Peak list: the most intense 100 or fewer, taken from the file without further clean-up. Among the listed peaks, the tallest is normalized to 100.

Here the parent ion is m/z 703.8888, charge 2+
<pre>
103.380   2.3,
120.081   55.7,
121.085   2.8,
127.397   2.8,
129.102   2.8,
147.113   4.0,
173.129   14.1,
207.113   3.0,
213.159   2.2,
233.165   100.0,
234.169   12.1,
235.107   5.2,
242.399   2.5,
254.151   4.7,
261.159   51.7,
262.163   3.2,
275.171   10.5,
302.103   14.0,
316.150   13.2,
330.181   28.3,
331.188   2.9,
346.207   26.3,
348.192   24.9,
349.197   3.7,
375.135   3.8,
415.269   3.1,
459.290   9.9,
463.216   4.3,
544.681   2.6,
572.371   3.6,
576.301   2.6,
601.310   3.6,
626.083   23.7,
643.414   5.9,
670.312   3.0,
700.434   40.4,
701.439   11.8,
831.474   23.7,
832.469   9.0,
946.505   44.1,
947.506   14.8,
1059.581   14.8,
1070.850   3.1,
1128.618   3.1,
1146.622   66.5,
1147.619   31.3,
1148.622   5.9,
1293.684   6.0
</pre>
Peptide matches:
- IFSLDMGALIAGAK, probability 99%
Modifications: none
Monoisotopic mass: 1405.7639 Da
Precursor mass error: -0.6 ppm
Matched intensity: 88%
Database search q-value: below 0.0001
Protein: Chaperone protein ClpB (clpB, A0A3Q8CCA7)
Neutral mass: 1405.763 Da
What each peak is: 120.08 imm(F); 121.09 imm(F) isotope; 129.10 y1-H2O; 147.11 y1; 207.11 internal FS-CO; 233.17 a2; 234.17 a2 isotope; 235.11 internal FS; 261.16 b2; 262.16 b2 isotope; 275.17 y3; 316.15 internal SLD; 330.18 b3-H2O; 346.21 y4; 348.19 b3; 349.20 b3 isotope; 375.14 internal DMGA; 459.29 y5; 463.22 internal FSLD; 572.37 y6; 576.30 b5; 643.41 y7; 700.43 y8; 701.44 y8 isotope; 831.47 y9; 832.47 y9 isotope; 946.51 y10; 947.51 y10 isotope; 1059.58 y11; 1128.62 y12-H2O; 1146.62 y12; 1147.62 y12 isotope; 1148.62 y12 2nd isotope; 1293.68 y13

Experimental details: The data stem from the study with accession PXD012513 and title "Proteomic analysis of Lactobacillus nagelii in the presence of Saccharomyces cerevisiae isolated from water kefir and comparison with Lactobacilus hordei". Recorded for this sample: organism: Liquorilactobacillus hordei; strain: TMW 1.1822; material: whole culture cells; treatment: none (single culture); time: 10 hour; medium: water kefir medium. Protein digestion was performed with trypsin. Instrument: Q Exactive HF; fragmentation: HCD.